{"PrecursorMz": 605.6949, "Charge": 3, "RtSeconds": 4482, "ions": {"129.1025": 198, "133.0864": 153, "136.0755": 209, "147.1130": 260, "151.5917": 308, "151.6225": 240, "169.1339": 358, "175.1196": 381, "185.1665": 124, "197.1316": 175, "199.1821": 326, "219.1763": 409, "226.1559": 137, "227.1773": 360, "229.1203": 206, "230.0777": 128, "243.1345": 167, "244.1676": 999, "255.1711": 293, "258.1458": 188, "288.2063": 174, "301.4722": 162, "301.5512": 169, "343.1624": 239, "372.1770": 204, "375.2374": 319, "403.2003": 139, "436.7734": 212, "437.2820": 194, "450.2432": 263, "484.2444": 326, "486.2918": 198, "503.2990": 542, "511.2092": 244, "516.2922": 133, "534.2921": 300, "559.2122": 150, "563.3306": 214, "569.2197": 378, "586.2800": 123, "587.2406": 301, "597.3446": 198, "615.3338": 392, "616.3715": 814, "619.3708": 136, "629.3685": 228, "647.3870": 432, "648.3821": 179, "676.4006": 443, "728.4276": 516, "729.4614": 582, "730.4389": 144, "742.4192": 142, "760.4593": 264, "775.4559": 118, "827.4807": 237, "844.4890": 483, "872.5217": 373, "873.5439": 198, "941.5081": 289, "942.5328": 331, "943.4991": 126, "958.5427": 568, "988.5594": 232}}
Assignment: ILYTK[Formyl]ILDVLEEIPK [tentative, 55%] or [Formyl]-ILYTKILDVLEEIPK [doubtful, 30%] or something else [doubtful, 15%]
Same sequence; the site is what is uncertain.
Protein match: NADH dehydrogenase [ubiquinone] 1 alpha subcomplex subunit 5 (NDUFA5, Q16718)
Peaks accounted for (first sequence):
y1-H2O	129.10
Imm-Y	136.08
y1	147.11
a2	199.18
y2-H2O	226.16
b2	227.18
y2	244.17
internal-LEE	372.18
b7 2+	437.28
y4	486.29
internal-LYTK[Formyl]	534.29
y5	615.33
b5-H2O	629.37
b5	647.39
y6	728.43
b6	760.46
y7	827.48
b7	873.54
y8	942.53
b8	988.56

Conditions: The sample was sourced from Homo sapiens. Sample details: material: kidney biopsy, formalin-fixed paraffin-embedded; clinical group: focal segmental glomerulosclerosis (children). Proteolysis was carried out with trypsin. Spectra from Q Exactive HF, fragmentation method HCD.